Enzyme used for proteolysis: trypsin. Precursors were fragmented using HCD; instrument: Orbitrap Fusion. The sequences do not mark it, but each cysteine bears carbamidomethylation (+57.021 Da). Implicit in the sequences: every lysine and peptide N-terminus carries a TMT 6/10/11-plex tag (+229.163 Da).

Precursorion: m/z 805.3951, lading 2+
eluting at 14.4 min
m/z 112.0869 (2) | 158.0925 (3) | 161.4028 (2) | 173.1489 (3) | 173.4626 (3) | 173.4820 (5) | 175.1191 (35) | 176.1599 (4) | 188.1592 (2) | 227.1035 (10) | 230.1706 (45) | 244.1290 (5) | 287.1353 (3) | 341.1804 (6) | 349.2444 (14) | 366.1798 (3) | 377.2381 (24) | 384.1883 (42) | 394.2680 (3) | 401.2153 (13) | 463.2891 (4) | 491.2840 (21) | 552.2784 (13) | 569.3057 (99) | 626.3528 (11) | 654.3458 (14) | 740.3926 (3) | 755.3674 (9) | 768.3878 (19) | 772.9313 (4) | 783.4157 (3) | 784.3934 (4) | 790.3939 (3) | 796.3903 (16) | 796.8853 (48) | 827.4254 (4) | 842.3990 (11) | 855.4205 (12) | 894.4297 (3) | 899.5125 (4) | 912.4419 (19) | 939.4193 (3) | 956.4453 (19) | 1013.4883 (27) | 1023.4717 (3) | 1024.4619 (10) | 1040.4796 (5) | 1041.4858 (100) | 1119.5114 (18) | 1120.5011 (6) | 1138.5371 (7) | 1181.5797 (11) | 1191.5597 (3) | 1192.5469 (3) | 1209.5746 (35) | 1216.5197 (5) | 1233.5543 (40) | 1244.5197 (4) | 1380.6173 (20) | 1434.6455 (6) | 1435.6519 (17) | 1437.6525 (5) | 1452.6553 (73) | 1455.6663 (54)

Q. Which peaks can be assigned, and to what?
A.
- y1 +R, 175.1191
- y3 +PE, 401.2153
- y5 +PA, 569.3057
- y7 +GE, 755.3674
- y8 +S, 842.3990
- y9 +N, 956.4453
- y10 +Y, 1119.5114
- y11 +N, 1233.5543
- b1 +F, 377.2381
- b2 +N, 491.2840
- b3 +Y, 654.3458
- b4 +N, 768.3878
- b5 +S, 855.4205
- b6 +G, 912.4419
- b7 +E, 1041.4858
- b8 +P, 1138.5371
- b9 +A, 1209.5746
- y1-NH3, 158.0925
- y2-NH3, 287.1353
- y3-NH3, 384.1883
- y5-NH3, 552.2784
- y9-NH3, 939.4193
- y11-NH3, 1216.5197
- b6-H2O, 894.4297
- b7-H2O, 1023.4717
- b7-NH3, 1024.4619
- b9-H2O, 1191.5597
- b9-NH3, 1192.5469
- a1, 349.2444
- a2, 463.2891
- a3, 626.3528
- a4, 740.3926
- a5, 827.4254
- a7, 1013.4883
- a9, 1181.5797
- prec-H2O²⁺, 796.3903
- prec-NH3²⁺, 796.8853
- EP internal, 227.1035
- R-NH3 immonium, 112.0869
- whole tag, 230.1706

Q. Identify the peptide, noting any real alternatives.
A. FNYNSGEPAPER, 0.99